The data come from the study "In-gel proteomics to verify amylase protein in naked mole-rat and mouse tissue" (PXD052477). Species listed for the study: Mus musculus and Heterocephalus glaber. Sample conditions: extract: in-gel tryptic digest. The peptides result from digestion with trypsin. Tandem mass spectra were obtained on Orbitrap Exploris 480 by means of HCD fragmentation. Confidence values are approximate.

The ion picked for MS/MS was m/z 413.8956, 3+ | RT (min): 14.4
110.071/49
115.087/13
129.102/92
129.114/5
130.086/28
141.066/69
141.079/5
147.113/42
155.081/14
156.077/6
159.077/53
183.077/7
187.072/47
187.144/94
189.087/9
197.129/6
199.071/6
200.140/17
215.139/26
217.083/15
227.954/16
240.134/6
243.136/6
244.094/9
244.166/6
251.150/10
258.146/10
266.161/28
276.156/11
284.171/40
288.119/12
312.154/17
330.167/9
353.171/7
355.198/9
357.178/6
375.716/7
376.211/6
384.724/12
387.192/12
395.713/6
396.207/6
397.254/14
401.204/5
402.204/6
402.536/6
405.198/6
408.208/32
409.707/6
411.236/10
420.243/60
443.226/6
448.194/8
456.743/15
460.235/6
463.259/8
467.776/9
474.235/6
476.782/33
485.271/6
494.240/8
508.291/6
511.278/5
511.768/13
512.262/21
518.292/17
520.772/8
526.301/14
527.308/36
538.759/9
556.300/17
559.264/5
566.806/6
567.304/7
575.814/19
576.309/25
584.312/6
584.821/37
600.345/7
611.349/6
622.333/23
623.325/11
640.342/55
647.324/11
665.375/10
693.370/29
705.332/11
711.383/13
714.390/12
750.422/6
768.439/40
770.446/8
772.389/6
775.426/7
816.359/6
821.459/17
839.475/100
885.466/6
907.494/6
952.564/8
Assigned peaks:
imm H	110.071
y1-H2O	129.102
y1-NH3	130.086
y1	147.113
a2	159.077
b2	187.072
internal TI-CO	187.144
internal DT-CO	189.087
internal TI-H2O	197.129
internal DT-H2O	199.071
internal AK	200.140
internal TI	215.139
internal DT	217.083
internal EL	243.136
internal NE	244.094
internal LH	251.150
y2-H2O	266.161
y2	284.171
b3	288.119
internal DTI-H2O	312.154
internal DTI	330.167
internal NEL	357.178
y6-H2O++	375.716
y6-NH3++	376.211
y6++	384.724
y3	397.254
b4	401.204
y7-H2O++	411.236
y7++	420.243
internal AKNE	443.226
y8-H2O++	467.776
y8++	476.782
internal KNEL	485.271
internal NELH	494.240
y4-H2O	508.291
y4	526.301
y9++	527.308
y10-H2O++	575.814
y10-NH3++	576.309
y10++	584.821
b6	600.345
y5-H2O	622.333
y5-NH3	623.325
y5	640.342
b7	714.390
y6-H2O	750.422
y6	768.439
y7-H2O	821.459
y7	839.475
y8	952.564
Best match: ADTIAKNELHK [high, 99%]
PTMs: none; Monoisotopic mass: 1238.6619 Da; Precursor mass error: +2.5 ppm; Matched intensity: 69%; Precursor neutral mass: 1238.665 Da